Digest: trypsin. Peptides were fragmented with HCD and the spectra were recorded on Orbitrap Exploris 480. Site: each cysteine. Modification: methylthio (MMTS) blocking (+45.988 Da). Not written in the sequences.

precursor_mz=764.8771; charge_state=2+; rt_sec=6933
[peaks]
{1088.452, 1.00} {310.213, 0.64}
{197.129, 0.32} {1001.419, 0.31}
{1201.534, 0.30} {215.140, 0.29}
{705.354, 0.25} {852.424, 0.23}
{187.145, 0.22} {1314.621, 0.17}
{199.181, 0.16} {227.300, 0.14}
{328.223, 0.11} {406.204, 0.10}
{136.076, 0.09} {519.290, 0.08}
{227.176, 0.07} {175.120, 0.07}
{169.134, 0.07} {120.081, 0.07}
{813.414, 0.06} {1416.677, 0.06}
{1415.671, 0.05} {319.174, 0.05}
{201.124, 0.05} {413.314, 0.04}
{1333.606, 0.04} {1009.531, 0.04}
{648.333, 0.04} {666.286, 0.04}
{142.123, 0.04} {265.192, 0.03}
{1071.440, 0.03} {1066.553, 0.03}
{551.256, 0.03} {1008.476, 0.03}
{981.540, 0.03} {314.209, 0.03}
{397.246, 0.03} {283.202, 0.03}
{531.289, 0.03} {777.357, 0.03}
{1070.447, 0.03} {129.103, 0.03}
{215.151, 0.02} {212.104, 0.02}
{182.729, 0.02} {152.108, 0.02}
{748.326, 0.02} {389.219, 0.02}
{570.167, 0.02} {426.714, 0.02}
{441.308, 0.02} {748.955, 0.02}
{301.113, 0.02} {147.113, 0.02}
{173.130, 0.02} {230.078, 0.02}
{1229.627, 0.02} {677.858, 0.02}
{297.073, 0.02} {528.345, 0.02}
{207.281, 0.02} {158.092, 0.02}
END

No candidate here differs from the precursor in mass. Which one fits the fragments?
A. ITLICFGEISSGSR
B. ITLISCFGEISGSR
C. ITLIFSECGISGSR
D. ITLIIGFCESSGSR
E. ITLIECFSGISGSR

Answer: B

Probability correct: 0.99
Matched peaks:
- 1088.45: y10
- 310.21: b3-H2O
- 197.13: b2-H2O
- 1001.42: y9
- 1201.53: y11
- 215.14: b2
- 705.35: y7
- 852.42: y8
- 187.15: a2
- 1314.62: y12
- 199.18: internal LI-CO
- 328.22: b3
- 406.20: y4
- 519.29: y5
- 227.18: internal LI
- 175.12: y1
- 120.08: immonium F
- 1416.68: y13 isotope
- 1415.67: y13
- 319.17: y3
- 201.12: internal IS
- 413.31: a4
- 648.33: y6
- 314.21: internal LIS
- 1070.45: y10-H2O
- 426.71: y8++
- 441.31: b4
- 173.13: internal IS-CO
- 297.07: internal CF
- 528.35: b5
- 158.09: y1-NH3